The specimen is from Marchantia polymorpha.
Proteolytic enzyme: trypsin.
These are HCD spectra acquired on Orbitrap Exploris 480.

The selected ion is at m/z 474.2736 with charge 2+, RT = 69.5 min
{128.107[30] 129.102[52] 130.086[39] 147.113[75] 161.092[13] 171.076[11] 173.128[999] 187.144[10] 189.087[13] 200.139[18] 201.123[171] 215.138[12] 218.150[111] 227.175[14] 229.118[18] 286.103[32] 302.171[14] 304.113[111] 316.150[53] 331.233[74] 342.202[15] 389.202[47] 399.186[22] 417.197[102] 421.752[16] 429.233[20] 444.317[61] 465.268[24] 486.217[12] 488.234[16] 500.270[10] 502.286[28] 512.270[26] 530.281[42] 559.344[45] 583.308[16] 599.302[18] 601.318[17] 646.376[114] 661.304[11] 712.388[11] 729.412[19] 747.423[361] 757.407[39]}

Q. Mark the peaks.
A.
m/z 147.11: y1 +K
m/z 218.15: y2 +A
m/z 331.23: y3 +L
m/z 444.32: y4 +L
m/z 559.34: y5 +D
m/z 646.38: y6 +S
m/z 747.42: y7 +T
m/z 201.12: b2 +SL
m/z 302.17: b3 +T
m/z 389.20: b4 +S
m/z 129.10: y1-H2O
m/z 130.09: y1-NH3
m/z 200.14: y2-H2O
m/z 729.41: y7-H2O
m/z 421.75: y8-H2O 2+
m/z 486.22: b5-H2O
m/z 599.30: b6-H2O
m/z 712.39: b7-H2O
m/z 173.13: a2
m/z 465.27: precursor-H2O 2+
m/z 161.09: internal TS-CO
m/z 171.08: internal TS-H2O
m/z 187.14: internal LT-CO
m/z 189.09: internal TS
m/z 215.14: internal LT
m/z 227.18: internal LL
m/z 229.12: internal DL
m/z 286.10: internal TSD-H2O
m/z 304.11: internal TSD
m/z 316.15: internal SDL
m/z 342.20: internal DLL
m/z 417.20: internal LTSD
m/z 429.23: internal SDLL

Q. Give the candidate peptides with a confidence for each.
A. SLTSDLLAK, secure